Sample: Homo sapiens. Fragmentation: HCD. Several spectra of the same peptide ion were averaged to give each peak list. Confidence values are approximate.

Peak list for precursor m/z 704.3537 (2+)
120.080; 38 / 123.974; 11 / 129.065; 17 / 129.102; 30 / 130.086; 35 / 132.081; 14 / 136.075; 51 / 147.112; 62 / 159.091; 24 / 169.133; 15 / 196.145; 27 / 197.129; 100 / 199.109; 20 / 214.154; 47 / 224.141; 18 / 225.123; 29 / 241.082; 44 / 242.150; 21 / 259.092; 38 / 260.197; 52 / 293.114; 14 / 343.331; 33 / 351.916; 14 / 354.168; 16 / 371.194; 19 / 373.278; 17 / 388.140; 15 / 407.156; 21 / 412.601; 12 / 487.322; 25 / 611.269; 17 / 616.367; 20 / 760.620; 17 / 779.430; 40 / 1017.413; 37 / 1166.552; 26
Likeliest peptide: QLEEEYENLLK
Probability correct: 0.99
Modified residues: none
Formula: C62H98N14O23
Species: Homo sapiens
Fragment assignments:
m/z 129.102: y1-H2O
m/z 130.086: y1-NH3
m/z 136.075: Imm-Y
m/z 147.112: y1
m/z 214.154: a2
m/z 224.141: b2-H2O
m/z 225.123: b2-NH3
m/z 241.082: int. EE-H2O
m/z 242.150: b2
m/z 259.092: int. EE
m/z 260.197: y2
m/z 293.114: int. EY
m/z 354.168: b3-NH3
m/z 371.194: b3
m/z 373.278: y3
m/z 388.140: int. EEE
m/z 407.156: int. YEN
m/z 487.322: y4
m/z 611.269: b5-H2O
m/z 616.367: y5
m/z 779.430: y6
m/z 1017.413: b8-H2O
m/z 1166.552: y9